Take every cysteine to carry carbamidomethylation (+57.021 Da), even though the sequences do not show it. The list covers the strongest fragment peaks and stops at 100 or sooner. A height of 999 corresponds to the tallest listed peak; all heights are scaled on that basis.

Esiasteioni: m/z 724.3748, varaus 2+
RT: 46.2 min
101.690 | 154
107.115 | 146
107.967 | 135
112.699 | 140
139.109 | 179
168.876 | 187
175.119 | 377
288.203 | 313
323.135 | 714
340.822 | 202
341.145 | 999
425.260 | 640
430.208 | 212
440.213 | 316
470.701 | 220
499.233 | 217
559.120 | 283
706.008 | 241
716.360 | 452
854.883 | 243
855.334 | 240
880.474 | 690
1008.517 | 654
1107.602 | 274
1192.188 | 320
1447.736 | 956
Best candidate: (-17.03)-QTQVQNNNLHIR
Assignment confidence: very high
Next best: none close
Error: +1.6 ppm; From protein: Accessory gland protein Acp36DE (Acp36DE, Q9V3R1); Precursor neutral mass: 1446.735 Da; Order taken from the database: Q1-Q3, N6-L9
Peaks accounted for:
341.145,b3
1447.736,precursor
323.135,b3-H2O
880.474,y7
425.260,y3
175.119,y1
440.213,b4
288.203,y2
1107.602,y9

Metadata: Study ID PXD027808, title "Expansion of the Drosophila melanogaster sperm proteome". Species: Drosophila melanogaster. Sample details: strain: w1118; material: sperm from seminal vesicles; time: 7 days old; medium: cornmeal medium. Digestion: trypsin. Recorded on Q Exactive.